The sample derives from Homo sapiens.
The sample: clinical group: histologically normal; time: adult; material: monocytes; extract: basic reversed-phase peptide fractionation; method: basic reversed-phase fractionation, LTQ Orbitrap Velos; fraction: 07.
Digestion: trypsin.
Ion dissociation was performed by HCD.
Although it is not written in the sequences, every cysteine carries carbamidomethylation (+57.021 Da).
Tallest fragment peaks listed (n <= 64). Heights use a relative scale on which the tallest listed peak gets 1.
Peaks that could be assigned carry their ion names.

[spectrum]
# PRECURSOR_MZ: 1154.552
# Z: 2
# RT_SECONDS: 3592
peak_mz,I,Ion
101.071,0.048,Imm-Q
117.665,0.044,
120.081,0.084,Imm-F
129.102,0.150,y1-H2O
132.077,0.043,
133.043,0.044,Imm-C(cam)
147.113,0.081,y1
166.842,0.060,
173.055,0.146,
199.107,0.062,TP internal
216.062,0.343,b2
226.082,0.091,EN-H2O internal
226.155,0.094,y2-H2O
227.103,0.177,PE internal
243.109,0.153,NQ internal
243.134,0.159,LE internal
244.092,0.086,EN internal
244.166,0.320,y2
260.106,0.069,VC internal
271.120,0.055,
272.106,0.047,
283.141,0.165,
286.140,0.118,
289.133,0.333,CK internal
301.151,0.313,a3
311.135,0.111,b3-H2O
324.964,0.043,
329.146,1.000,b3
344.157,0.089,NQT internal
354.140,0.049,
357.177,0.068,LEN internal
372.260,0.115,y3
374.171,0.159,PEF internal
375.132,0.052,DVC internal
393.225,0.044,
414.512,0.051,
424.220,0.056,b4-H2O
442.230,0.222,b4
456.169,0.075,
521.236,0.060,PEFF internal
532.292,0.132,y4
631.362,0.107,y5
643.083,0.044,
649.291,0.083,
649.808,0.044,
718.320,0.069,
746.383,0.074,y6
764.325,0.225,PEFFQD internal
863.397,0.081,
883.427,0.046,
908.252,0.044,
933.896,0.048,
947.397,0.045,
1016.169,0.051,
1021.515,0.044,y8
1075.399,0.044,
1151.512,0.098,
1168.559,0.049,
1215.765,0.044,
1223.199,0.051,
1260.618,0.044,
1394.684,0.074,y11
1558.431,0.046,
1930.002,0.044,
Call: [+43.0058]-DGLLENQTPEFFQDVCKPK 99%
Modifications: carbamylation on the N-terminus
Molecular formula: C101H154N26O34S
Monoisotopic mass: 2307.0841 Da
Share of listed intensity explained: 73%
Taxon: Homo sapiens
Observed mass: 2307.089 Da